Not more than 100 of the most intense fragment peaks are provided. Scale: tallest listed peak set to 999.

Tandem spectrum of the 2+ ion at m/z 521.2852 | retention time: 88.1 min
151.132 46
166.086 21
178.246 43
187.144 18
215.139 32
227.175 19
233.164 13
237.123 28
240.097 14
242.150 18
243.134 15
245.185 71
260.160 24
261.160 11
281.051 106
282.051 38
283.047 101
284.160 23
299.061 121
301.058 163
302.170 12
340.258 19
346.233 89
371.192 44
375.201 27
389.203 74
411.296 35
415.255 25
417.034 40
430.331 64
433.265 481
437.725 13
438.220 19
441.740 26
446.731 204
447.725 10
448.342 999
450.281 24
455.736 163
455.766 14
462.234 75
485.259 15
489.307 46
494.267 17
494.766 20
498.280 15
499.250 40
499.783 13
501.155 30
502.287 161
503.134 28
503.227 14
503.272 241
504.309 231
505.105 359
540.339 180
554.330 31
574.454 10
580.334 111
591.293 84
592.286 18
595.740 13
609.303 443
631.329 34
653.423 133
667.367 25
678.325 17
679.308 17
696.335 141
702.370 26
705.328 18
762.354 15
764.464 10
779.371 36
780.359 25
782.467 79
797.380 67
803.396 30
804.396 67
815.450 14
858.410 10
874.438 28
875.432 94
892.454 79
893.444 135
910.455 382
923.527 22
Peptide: FLNSFSTLL
Conf.: 0.99
Mods: none
Explained intensity: 29%
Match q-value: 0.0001
From protein: Guanylate cyclase soluble subunit alpha-1 (GUCY1A1, Q02108)
Residues whose order the peaks leave open: F1-L2
Ion assignments: 233.164: a2; 245.185: y2; 261.160: b2; 284.160: int(STL-H2O); 302.170: int(STL); 346.233: y3; 375.201: b3; 415.255: y4-H2O; 433.265: y4; 462.234: b4; 580.334: y5; 591.293: b5-H2O; 609.303: b5; 667.367: y6; 678.325: b6-H2O; 679.308: b6-NH3; 696.335: b6; 779.371: b7-H2O; 780.359: b7-NH3; 797.380: b7; 892.454: b8-H2O; 893.444: b8-NH3
Probably co-isolated: ILLAELEQL, charge 2, m/z 521.31; its peaks: 227.175: b2; 260.160: y2; 340.258: b3; 389.203: y3; 411.296: b4; 502.287: y4; 540.339: b5; 631.329: y5; 653.423: b6; 702.370: y6; 782.467: b7; 815.450: y7

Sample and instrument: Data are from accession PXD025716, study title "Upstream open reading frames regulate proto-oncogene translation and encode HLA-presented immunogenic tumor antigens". Biological source: Homo sapiens. Recorded for this sample: material: CD34-enriched hematopoietic progenitor cells from mobilized blood; clinical group: benign (no hematological malignancy); extract: HLA class I peptides (W6/32 immunoaffinity); method: nano-LC-MS/MS, Orbitrap Fusion Lumos, CID, positive. No protease step here; the peptides were measured undigested. Which fragmentation method? CID.